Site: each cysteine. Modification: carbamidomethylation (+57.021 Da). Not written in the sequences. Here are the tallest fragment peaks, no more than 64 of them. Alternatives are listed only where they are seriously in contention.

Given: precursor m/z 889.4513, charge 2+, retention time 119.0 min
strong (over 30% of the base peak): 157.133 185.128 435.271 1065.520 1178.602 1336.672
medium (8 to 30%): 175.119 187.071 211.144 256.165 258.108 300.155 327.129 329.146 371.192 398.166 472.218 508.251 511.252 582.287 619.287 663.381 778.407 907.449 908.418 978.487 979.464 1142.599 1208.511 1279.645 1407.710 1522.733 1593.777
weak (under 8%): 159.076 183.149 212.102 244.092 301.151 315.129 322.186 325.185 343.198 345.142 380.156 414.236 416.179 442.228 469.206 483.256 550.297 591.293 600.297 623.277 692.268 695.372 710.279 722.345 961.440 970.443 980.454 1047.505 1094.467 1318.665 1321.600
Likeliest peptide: ALADAGTISAEDLDLFR, 0.99
Mods: none
Formula: C77H124N20O28
Precursor error: -0.8 ppm
Explained intensity: 70%
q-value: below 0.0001
Source protein: AMP nucleosidase (SPO3342, Q5LN70)
Protein positions: 248-264
Species: Ruegeria pomeroyi
Order not shown by the fragments: A1-L2
Labelled peaks:
1065.520 → y9
1336.672 → y12
1178.602 → y10
185.128 → b2
157.133 → a2
435.271 → y3
978.487 → y8
663.381 → y5
175.119 → y1
258.108 → internal-ADA
371.192 → b4
1407.710 → y13
1279.645 → y11
582.287 → b7-H2O
907.449 → y7
778.407 → y6
1522.733 → y14
187.071 → internal-AD
256.165 → b3
300.155 → internal-LAD
1593.777 → y15
414.236 → a5
322.186 → y2
1318.665 → y12-H2O
550.297 → y4
600.297 → b7
159.076 → internal-GT
315.129 → internal-ADAG
442.228 → b5
695.372 → b8-H2O
244.092 → internal-DAG
345.142 → internal-DAGT
1047.505 → y9-H2O
343.198 → a4

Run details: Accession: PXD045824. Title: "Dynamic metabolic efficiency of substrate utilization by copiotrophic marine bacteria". The study covers Alteromonas macleodii and Ruegeria pomeroyi DSS-3. Sample conditions: strain: DSS-3; material: cells; medium: acetate. The protease used was trypsin. MS instrument: Orbitrap Fusion.